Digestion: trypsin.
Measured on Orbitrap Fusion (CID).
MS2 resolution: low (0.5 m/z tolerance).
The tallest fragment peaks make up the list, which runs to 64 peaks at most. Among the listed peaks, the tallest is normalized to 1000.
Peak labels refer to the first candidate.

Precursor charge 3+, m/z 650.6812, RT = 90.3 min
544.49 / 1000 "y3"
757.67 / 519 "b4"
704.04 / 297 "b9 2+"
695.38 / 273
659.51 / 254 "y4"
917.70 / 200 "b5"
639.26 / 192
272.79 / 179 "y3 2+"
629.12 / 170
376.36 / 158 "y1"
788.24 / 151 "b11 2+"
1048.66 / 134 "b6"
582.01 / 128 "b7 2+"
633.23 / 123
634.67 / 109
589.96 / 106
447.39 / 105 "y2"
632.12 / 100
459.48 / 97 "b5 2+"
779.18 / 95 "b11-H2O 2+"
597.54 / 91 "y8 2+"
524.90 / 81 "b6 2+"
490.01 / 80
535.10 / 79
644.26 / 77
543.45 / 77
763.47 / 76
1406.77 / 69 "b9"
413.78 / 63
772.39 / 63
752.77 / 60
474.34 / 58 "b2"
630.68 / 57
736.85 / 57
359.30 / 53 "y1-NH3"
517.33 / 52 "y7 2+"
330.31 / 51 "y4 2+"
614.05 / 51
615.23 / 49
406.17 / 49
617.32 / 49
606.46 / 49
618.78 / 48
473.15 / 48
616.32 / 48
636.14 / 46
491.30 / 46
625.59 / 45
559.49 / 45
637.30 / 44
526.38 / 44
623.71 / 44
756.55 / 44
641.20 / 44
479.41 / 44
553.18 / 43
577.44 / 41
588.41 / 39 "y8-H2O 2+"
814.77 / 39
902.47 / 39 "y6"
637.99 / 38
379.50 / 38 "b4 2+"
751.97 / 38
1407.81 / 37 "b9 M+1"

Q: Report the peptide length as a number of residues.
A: Residue count: 12.

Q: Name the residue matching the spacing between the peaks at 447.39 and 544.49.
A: The peaks are 97.10 apart, matching proline (P) with residue mass 97.05.

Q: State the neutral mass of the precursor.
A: 1949.022 Da, which is the difference m/z − 1.00728 multiplied by 3.

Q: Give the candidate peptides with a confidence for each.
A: {"(tmt)-LMK(ac)IC(cam)MNEDPAK(tmt)": 0.99}

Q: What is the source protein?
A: Scaffold protein ILK (ILK, Q13418), residues 424 to 435.

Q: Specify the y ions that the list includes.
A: y1, y2, y3, y4, y6, y7 and y8.

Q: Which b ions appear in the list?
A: b2, b4, b5, b6, b7, b9 and b11.

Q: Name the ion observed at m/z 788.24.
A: What appears at m/z 788.24 is b11 2+, namely the first 11 residues (LMKICMNEDPA), charge 2+.